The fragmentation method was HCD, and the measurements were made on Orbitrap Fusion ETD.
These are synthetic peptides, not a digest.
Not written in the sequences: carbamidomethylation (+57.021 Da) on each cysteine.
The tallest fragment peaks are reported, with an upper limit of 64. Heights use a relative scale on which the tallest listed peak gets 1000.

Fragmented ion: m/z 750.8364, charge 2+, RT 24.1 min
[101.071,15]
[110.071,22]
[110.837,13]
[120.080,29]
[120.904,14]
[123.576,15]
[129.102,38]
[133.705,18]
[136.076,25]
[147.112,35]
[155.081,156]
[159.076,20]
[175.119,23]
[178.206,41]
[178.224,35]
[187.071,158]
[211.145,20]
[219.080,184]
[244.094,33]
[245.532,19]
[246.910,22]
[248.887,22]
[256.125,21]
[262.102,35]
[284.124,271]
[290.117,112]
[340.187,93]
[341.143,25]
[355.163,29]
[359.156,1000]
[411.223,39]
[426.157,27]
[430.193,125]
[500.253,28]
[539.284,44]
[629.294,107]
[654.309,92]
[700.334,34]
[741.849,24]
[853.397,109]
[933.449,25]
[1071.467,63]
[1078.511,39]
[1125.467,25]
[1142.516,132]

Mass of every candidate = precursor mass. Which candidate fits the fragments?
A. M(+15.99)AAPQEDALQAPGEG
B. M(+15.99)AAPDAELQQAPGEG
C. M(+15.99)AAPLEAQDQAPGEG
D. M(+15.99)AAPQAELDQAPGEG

Option C: M(+15.99)AAPLEAQDQAPGEG.

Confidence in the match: confident
What each peak is:
101.07 imm. Q
155.08 b(2)-CH4SO
187.07 y(2)-H2O
211.15 int(PL)
219.08 b(2)
244.09 y(3)-H2O
262.10 y(3)
284.12 int(PGE)
290.12 b(3)
340.19 int(PLE)
341.14 y(4)-H2O
355.16 int(APGE)
359.16 y(4)
411.22 int(APLE)
430.19 y(5)
500.25 b(5)
539.28 int(PLEAQ)
629.29 b(6)
654.31 int(PLEAQD)
700.33 b(7)
1071.47 b(10)
1078.51 b(11)-CH4SO
1142.52 b(11)